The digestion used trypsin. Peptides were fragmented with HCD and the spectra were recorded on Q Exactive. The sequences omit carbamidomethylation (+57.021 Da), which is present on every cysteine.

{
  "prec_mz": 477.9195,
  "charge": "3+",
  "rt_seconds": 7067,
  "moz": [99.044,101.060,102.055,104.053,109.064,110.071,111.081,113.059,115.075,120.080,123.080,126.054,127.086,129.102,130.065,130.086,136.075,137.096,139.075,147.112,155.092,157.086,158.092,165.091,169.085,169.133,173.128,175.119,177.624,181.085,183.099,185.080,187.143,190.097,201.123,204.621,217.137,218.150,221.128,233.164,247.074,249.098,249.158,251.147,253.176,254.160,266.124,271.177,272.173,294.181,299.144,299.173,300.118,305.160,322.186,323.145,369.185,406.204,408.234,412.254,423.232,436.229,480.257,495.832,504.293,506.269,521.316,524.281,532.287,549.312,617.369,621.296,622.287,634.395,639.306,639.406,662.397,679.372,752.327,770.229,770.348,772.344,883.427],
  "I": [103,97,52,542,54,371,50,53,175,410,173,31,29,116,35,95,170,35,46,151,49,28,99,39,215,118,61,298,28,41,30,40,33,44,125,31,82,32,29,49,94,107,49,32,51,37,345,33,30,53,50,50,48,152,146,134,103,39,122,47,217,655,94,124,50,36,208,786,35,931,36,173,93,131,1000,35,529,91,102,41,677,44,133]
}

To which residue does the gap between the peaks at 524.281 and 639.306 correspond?
For a gap of 115.025, the match is aspartate (D), with residue mass 115.027.

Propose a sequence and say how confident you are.
HQGLLLMDTTFR (almost certain, 99%)

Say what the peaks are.
104.053 imm. M, 110.071 imm. H, 120.080 imm. F, 158.092 y1-NH3, 175.119 y1, 247.074 int. MD, 249.098 b2-NH3, 266.124 b2, 305.160 y2-NH3, 322.186 y2, 323.145 b3, 406.204 y3-NH3, 408.234 a4, 412.254 int. QGLL, 423.232 y3, 436.229 b4, 506.269 y4-H2O, 521.316 a5, 524.281 y4, 532.287 b5-NH3, 549.312 b5, 621.296 y5-H2O, 622.287 y5-NH3, 639.306 y5, 662.397 b6, 770.348 y6, 883.427 y7

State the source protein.
Pyruvate carboxylase, mitochondrial (Pc, Q05920), residues 560 to 571; it is shared, with other genes numbering 1.

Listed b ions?
b2, b3, b4, b5 and b6.

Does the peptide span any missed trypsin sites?
Missed cleavages: none.